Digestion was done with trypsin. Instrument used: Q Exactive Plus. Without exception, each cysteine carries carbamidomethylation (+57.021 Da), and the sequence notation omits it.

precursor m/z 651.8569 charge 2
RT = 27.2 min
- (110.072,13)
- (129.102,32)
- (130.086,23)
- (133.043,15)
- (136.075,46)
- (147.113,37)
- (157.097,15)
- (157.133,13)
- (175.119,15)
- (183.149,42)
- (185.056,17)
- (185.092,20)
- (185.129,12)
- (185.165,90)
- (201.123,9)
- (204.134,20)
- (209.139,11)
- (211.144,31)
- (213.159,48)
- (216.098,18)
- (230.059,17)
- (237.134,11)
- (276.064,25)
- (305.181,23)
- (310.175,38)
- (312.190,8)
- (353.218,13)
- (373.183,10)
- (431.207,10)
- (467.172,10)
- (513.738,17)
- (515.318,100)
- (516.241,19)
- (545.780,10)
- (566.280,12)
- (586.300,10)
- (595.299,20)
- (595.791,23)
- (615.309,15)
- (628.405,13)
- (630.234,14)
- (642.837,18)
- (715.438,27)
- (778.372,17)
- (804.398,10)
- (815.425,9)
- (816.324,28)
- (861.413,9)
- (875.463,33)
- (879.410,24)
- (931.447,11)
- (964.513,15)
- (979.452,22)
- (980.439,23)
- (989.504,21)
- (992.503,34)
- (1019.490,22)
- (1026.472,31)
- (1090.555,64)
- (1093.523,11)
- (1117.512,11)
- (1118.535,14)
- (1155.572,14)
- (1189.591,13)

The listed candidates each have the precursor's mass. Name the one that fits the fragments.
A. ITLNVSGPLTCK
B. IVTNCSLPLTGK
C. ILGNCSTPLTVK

Final answer: B, IVTNCSLPLTGK.

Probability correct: 0.99
Assignments:
m/z 147.113: y1
m/z 204.134: y2
m/z 305.181: y3
m/z 515.318: y5
m/z 628.405: y6
m/z 715.438: y7
m/z 875.463: y8
m/z 989.504: y9
m/z 1090.555: y10
m/z 545.780: y10++
m/z 213.159: b2
m/z 129.102: y1-H2O
m/z 130.086: y1-NH3
m/z 185.165: a2
m/z 312.190: PLT internal
m/z 133.043: immonium C(cam)